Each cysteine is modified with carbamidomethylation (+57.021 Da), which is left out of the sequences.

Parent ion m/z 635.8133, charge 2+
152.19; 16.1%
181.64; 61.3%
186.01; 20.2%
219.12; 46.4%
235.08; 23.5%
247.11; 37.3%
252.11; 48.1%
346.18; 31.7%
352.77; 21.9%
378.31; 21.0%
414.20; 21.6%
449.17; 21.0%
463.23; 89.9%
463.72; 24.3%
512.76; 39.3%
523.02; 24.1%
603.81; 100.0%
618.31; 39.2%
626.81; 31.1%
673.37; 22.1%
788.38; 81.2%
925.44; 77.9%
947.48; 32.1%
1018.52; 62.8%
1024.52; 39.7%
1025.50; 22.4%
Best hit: M(+15.99)VVHDENGVVR [80%]
Observed mass: 1269.612 Da
Peak annotations: 219.12 (a2), 247.11 (b2), 346.18 (b3), 463.23 (y8^2), 512.76 (y9^2), 603.81 (precursor-CH4SO^2), 626.81 (precursor-H2O^2), 673.37 (y6), 788.38 (y7), 925.44 (y8), 1024.52 (y9)

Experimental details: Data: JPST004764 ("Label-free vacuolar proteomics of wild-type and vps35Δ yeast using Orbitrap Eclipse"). Taxonomy: Saccharomyces cerevisiae. Proteins were cut into peptides with trypsin. For these measurements the instrument was Orbitrap Eclipse and fragmentation was done by HCD.